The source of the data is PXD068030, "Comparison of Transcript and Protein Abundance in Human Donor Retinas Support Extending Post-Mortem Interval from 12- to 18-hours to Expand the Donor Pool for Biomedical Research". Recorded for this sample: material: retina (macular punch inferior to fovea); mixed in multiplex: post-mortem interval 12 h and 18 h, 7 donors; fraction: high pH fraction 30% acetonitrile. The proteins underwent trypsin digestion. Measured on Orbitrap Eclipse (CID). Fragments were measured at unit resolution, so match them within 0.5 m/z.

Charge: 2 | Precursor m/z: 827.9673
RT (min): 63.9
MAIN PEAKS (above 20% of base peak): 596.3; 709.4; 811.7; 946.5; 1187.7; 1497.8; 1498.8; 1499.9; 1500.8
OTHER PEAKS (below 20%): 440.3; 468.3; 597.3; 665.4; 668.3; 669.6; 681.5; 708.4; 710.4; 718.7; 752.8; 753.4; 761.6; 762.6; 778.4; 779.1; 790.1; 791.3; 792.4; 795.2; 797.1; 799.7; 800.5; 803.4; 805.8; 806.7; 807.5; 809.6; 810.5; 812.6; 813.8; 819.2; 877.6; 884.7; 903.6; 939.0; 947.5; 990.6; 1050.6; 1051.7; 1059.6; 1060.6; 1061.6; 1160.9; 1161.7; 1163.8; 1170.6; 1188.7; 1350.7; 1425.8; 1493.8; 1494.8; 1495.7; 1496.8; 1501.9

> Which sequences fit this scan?
(+304.21)-YQIPALAQAGYR
Confidence: 99%
Could also be: none found

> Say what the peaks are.
946.5: y9
709.4: b3
596.3: b2
1187.7: y11
947.5: y9 isotope
1059.6: y10
468.3: b1
681.5: a3
665.4: y6
710.4: b3 isotope
990.6: b6
1188.7: y11 isotope
440.3: a1
1170.6: y11-NH3
1060.6: y10 isotope
597.3: b2 isotope
877.6: b5

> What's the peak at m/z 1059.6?
m/z 1059.6: y10, the last 10 residues (IPALAQAGYR), charge 1+.